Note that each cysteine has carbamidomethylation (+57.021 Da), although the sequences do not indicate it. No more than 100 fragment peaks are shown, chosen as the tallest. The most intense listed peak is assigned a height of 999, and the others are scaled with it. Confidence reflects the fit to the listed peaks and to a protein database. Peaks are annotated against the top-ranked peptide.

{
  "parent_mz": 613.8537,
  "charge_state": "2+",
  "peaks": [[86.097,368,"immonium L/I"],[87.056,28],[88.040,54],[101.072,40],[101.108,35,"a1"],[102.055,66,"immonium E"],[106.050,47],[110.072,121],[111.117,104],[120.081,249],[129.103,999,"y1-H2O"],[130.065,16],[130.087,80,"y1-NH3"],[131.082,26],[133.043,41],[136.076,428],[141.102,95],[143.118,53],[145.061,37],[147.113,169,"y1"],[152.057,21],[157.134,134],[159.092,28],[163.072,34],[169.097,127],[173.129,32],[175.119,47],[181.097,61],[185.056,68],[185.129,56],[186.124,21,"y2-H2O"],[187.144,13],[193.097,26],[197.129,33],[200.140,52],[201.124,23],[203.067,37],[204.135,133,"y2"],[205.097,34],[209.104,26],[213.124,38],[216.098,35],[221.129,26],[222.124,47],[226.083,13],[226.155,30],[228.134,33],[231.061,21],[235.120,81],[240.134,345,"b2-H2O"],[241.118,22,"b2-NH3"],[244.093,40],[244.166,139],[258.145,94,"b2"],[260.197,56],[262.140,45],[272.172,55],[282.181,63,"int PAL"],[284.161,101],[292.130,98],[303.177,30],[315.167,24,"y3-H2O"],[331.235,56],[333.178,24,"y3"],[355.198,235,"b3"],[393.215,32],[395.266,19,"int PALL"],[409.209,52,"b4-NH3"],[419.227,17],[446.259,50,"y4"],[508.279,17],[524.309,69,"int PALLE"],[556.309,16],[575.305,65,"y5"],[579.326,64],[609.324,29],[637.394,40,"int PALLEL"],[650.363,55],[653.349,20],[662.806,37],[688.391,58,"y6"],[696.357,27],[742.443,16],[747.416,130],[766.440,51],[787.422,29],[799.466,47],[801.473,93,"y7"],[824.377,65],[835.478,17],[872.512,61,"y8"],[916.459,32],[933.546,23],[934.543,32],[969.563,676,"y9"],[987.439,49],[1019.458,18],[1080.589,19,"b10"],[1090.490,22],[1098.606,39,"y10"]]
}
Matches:
- KEPALLELEGK (prob. 99%)
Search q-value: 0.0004
From protein: Adenylyl cyclase-associated protein 1 (Cap1, P40124)
Organism: Mus musculus

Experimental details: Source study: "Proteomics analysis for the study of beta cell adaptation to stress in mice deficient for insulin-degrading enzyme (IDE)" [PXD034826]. The sample analysed here came from Mus musculus. Sample conditions: strain: NOD; material: pancreatic islets. The sample was digested using trypsin. Acquired on timsTOF. The software merged each recognised isotope cluster into one peak at charge 1.